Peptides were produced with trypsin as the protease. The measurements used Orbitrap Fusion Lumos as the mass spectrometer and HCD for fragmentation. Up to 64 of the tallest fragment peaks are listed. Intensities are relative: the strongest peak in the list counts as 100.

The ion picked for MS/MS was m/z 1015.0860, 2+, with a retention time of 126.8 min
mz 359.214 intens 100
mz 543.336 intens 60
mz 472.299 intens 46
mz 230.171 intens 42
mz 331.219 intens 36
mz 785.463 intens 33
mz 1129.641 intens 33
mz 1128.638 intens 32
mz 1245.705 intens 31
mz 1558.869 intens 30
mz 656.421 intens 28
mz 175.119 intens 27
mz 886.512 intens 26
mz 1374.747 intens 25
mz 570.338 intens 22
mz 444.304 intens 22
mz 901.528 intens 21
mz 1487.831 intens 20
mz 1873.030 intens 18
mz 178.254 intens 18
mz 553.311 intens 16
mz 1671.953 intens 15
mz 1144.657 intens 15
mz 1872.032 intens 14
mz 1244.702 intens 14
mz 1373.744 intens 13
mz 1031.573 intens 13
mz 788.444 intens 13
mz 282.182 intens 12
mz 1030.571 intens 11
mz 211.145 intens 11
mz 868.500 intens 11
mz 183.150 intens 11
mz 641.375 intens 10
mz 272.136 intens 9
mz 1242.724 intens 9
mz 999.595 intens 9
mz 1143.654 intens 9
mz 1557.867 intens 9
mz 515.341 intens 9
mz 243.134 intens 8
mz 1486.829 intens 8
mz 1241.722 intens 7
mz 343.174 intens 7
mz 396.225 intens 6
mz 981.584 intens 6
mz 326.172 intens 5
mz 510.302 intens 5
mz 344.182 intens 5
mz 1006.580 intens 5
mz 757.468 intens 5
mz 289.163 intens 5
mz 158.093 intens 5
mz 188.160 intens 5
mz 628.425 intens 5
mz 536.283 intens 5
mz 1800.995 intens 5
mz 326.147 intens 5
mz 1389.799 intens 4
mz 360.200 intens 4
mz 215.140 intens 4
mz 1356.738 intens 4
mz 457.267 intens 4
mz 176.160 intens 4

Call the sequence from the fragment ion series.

The precursor appears at m/z 1015.0860 with charge 2+; its neutral mass is 2028.157 Da.

We read the y series from the C-terminus, starting from water plus a proton (19.018):
y1 175.119: +156.101 = R
y2 289.163: +114.044 = N
y3 360.200: +71.037 = A
y5 570.338: +210.138 = a gap consistent with L/I + P
y6 641.375: +71.037 = A
y7 788.444: +147.069 = F
y8 901.528: +113.084 = L/I
y9 1030.571: +129.043 = E
y10 1143.654: +113.083 = L/I
y11 1244.702: +101.048 = T
y12 1373.744: +129.042 = E
y13 1486.829: +113.085 = L/I
y14 1557.867: +71.038 = A
Delta mass, final y ion to intact peptide (MH+): 471.30 = a gap consistent with E + L/I, after taking off the terminal +229.16

b fragments, read from the N-terminus, starting with one proton (1.007):
b1 359.214: +358.207 = E with the terminal +229.16
b2 472.299: +113.085 = L/I
b3 543.336: +71.037 = A
b4 656.421: +113.085 = L/I
b5 785.463: +129.042 = E
b6 886.512: +101.049 = T
b7 999.595: +113.083 = L/I
b8 1128.638: +129.043 = E
b9 1241.722: +113.084 = L/I

Partial sequence: [+229.1629]-ELALETLELFA<210.138>ANR. I and L are not distinguished.

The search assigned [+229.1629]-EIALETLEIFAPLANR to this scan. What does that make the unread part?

- PL: calculated 210.137, observed 210.138
The whole peptide comes to 2028.146 Da, against 2028.157 measured.

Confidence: near certain, 99%
Peak labels:
y_1 +R	175.119
y_2 +N	289.163
y_3 +A	360.200
y_5 +PL	570.338
y_6 +A	641.375
y_7 +F	788.444
y_8 +I	901.528
y_9 +E	1030.571
y_10 +L	1143.654
y_11 +T	1244.702
y_12 +E	1373.744
y_13 +L	1486.829
y_14 +A	1557.867
b_1 +[+229.1629]-E	359.214
b_2 +I	472.299
b_3 +A	543.336
b_4 +L	656.421
b_5 +E	785.463
b_6 +T	886.512
b_7 +L	999.595
b_8 +E	1128.638
b_9 +I	1241.722
y_1-NH3	158.093
y_2-NH3	272.136
y_3-NH3	343.174
y_5-NH3	553.311
b_6-H2O	868.500
b_7-H2O	981.584
a_1	331.219
a_2	444.304
a_3	515.341
a_4	628.425
a_5	757.468
int. PL-CO	183.150
int. PL	211.145
int. TL	215.140
int. LE	243.134
int. APL	282.182
int. LET-H2O	326.172
int. LET	344.182
int. PLAN	396.225
int. LETL	457.267
tag ion	230.171
y_9 M+1	1031.573
b_8 M+1	1129.641
b_9 M+1	1242.724